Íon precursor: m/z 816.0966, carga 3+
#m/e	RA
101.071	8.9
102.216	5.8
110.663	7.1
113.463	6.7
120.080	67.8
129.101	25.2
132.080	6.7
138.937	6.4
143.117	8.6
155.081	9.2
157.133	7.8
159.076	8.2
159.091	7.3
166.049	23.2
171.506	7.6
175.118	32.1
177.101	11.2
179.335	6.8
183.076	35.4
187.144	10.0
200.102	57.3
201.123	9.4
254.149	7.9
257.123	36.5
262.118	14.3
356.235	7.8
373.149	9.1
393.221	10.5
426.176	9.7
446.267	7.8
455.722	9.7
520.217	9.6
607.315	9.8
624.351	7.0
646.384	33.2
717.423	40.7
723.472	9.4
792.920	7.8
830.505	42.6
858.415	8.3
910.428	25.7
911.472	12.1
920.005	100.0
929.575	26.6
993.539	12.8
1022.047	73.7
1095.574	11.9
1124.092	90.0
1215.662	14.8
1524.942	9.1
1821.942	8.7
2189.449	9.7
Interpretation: AQGFGFPGVRVDGNDVLASLAVTR
Confidence in the match: almost certain, 99%
Mods: none
Monoisotopic mass: 2445.2765 Da
Explained intensity: 71%
Backbone bonds with an ion: 12 of 23
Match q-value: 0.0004
Protein match: Branched-chain alpha keto acid dehydrogenase E1 alpha subunit (bkdA1, Q9XA60)
Species: Streptomyces coelicolor
Measured neutral mass: 2445.268 Da
Order not shown by the fragments: A1-Q2, P7-D12, G13-D15, S19-L20, A21-T23
Marked peaks:
- 101.071: immonium Q
- 120.080: immonium F
- 155.081: internal PG
- 159.076: internal AS
- 175.118: y1
- 183.076: b2-NH3
- 200.102: b2
- 201.123: internal SL
- 254.149: internal PGV
- 257.123: b3
- 262.118: internal GFG
- 446.267: y4
- 646.384: y6
- 717.423: y7
- 830.505: y8
- 920.005: y18^2
- 929.575: y9
- 993.539: y19^2
- 1022.047: y20^2
- 1095.574: y21^2
- 1124.092: y22^2
- 1215.662: y12

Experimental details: Sample from Streptomyces coelicolor A3(2). Experimental condition: strain: A3(2); material: 70S ribosome fraction; genotype: wblC deletion mutant; treatment: tetracycline; dose: 0.25 µg/ml; time: 2 h. Peptides were generated by digestion with trypsin. Data were collected with HCD fragmentation on Q Exactive.